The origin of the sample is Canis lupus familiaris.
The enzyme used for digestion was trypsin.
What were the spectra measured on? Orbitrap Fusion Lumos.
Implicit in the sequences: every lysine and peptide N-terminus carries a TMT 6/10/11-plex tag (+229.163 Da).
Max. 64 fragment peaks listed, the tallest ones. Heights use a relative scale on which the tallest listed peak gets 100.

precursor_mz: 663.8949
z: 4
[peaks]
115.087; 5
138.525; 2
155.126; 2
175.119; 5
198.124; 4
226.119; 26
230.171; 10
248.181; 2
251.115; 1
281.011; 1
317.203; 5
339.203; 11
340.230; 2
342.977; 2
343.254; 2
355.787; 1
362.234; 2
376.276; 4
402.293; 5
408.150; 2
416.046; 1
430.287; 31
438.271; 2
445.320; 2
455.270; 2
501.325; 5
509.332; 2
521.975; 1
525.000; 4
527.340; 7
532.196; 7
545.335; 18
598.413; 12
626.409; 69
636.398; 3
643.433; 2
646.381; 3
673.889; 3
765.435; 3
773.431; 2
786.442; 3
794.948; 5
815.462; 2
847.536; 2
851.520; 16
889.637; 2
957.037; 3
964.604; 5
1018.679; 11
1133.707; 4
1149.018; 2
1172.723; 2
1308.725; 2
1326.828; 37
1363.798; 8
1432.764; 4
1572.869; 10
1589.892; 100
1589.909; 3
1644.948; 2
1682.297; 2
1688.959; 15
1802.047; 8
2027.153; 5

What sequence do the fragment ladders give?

Precursor record: m/z 663.8949 | charge 4+ | neutral mass 2651.550 Da.

Starting from water plus a proton (19.018), the y series reads from the C-terminus:
y1 175.119: +156.101 = R
y3 889.637: +714.518 = a gap consistent with K(+229.16) + K(+229.16)
y4 1018.679: +129.042 = E
y5 1133.707: +115.028 = D
y7 1363.798: +230.091 = tentatively E + T, or M + V, order unknown
y9 1589.892: +226.094 = tentatively E + P, order unknown
y10 1688.959: +99.067 = V
y11 1802.047: +113.088 = L/I
y13 2027.153: +225.106 = tentatively P + Q, order unknown
The gap from the last y ion to the whole peptide (MH+) is 625.40, which corresponds to a stretch of undetermined residues

b-ion series, N-terminus onward, starting at 1.007 (a proton):
b1 317.203: +316.196 = S with the terminal +229.16
b2 430.287: +113.084 = L/I
b3 527.340: +97.053 = P
b4 626.409: +99.069 = V
b6 851.520: +225.111 = tentatively P + Q, order unknown
b7 964.604: +113.084 = L/I

From these steps alone: SLPV[225.111 Da]LV[226.094 Da][230.091 Da]DE[714.518 Da]R. Any L could be I.

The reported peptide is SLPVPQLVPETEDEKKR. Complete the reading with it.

- PQ: calculated 225.111, observed 225.111
- PE: calculated 226.095, observed 226.094
- TE: calculated 230.090, observed 230.091
- K[TMT6plex]K[TMT6plex]: calculated 714.516, observed 714.518
Whole peptide: calculated 2651.547 Da, measured 2651.550.

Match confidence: 0.99
Annotation: 175.119 = y_1, 198.124 = internal PQ-28, 226.119 = internal PQ, 230.171 = whole tag, 317.203 = b_1, 339.203 = internal PQL, 340.230 = y_4(3+), 402.293 = a_2, 430.287 = b_2, 438.271 = internal VPQL, 445.320 = y_3(2+), 455.270 = y_7(3+), 501.325 = y_4-17(2+), 509.332 = b_3-18, 527.340 = b_3, 598.413 = a_4, 626.409 = b_4, 673.889 = y_7-17(2+), 786.442 = y_9-18(2+), 851.520 = b_6, 889.637 = y_3, 957.037 = y_12-17(2+), 964.604 = b_7, 1018.679 = y_4, 1133.707 = y_5, 1363.798 = y_7, 1572.869 = y_9-17, 1589.892 = y_9, 1688.959 = y_10, 1802.047 = y_11, 2027.153 = y_13